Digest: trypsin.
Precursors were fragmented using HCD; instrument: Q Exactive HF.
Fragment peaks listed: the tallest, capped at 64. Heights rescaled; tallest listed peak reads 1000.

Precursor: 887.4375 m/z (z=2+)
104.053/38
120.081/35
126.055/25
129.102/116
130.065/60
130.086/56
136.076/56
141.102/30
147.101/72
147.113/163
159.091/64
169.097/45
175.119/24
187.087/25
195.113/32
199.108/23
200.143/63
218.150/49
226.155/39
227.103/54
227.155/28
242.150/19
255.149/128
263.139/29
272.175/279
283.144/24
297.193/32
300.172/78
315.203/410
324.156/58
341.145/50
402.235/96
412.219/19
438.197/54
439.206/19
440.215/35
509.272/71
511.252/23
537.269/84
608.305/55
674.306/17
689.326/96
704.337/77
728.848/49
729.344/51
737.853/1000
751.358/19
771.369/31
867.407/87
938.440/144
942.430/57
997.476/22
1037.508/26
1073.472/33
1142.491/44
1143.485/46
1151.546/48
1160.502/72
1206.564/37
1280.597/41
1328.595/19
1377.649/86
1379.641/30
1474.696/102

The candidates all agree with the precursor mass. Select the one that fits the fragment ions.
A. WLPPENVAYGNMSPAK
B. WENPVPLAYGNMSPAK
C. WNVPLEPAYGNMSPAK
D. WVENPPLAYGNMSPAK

(A)

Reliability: very high
Interpreted peaks:
104.053	immonium M
129.102	y1-H2O
130.086	y1-NH3
136.076	immonium Y
141.102	int. PA-CO
147.113	y1
159.091	immonium W
169.097	int. PA
195.113	int. PP
199.108	int. PE-CO
218.150	y2
227.103	int. PE
272.175	a2
297.193	y3-H2O
300.172	b2
315.203	y3
324.156	int. PPE
341.145	int. PEN
402.235	y4
438.197	int. PPEN
440.215	int. PENV
511.252	int. PENVA
537.269	int. PPENV
608.305	int. PPENVA
689.326	y13++
704.337	y7
728.848	y14-H2O++
729.344	y14-NH3++
737.853	y14++
867.407	y8
938.440	y9
1037.508	y10
1151.546	y11
1280.597	y12
1377.649	y13
1474.696	y14